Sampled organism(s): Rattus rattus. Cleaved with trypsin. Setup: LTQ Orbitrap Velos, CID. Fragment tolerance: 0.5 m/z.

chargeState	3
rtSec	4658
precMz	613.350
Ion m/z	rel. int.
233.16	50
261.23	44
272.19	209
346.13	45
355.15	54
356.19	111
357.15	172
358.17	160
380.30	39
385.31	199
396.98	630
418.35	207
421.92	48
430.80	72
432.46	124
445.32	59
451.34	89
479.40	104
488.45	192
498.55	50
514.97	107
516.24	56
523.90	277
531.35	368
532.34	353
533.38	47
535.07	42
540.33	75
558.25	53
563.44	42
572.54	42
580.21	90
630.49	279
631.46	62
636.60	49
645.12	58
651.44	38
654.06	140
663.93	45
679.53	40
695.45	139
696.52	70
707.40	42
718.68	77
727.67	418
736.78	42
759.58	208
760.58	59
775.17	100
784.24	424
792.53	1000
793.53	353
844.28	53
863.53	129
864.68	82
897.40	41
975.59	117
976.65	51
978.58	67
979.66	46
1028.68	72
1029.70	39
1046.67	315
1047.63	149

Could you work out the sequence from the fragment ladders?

The precursor ion (m/z 613.350, charge 3+) has a neutral mass of 1837.028 Da.

The y series is read from the C-terminus and starts from water plus a proton (19.018):
y2 272.19: +253.17 = a gap, perhaps P + R
y3 385.31: +113.12 = L/I
y4 532.34: +147.03 = F
y5 695.45: +163.11 = Y
y6 792.53: +97.08 = P
y7 863.53: +71.00 = A
y8 978.58: +115.05 = D
From the final y ion to the full peptide (MH+): 859.46 = an unresolved gap

b series, read from the N-terminus, starting from a proton (1.007):
b1 418.35: +417.34 = L/I with the terminal +304.21
b2 531.35: +113.00 = L/I
b3 630.49: +99.14 = V
b4 759.58: +129.09 = E
b6 975.59: +216.01 = a gap, perhaps D + T, or E + S
b7 1046.67: +71.08 = A

From b 759.58, y 978.58 and the neutral mass: 100.88 = T

The steps fix (+304.21)-LLVETDAPYFL[253.17], where a mass stands for residues that they leave open. Leu and Ile weigh the same, so both are written L.

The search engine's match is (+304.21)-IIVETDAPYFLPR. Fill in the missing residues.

PR accounts for the 253.17 gap (calc. 253.154).
Peptide mass: 1837.029 Da (calculated).

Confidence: 0.99
Ion assignments: 272.19 is y2; 385.31 is y3; 532.34 is y4; 695.45 is y5; 792.53 is y6; 396.98 is y6++; 863.53 is y7; 432.46 is y7++; 978.58 is y8; 540.33 is y9++; 418.35 is b1; 531.35 is b2; 630.49 is b3; 759.58 is b4; 975.59 is b6; 488.45 is b6++; 1046.67 is b7; 523.90 is b7++; 572.54 is b8++; 654.06 is b9++; 727.67 is b10++; 784.24 is b11++; 479.40 is b6-H2O++; 1028.68 is b7-H2O; 514.97 is b7-H2O++; 563.44 is b8-H2O++; 775.17 is b11-H2O++; 533.38 is y4 isotope; 631.46 is b3 isotope; 696.52 is y5 isotope; 760.58 is b4 isotope; 793.53 is y6 isotope; 864.68 is y7 isotope; 976.65 is b6 isotope; 979.66 is y8 isotope; 1029.70 is b7-H2O isotope; 1047.63 is b7 isotope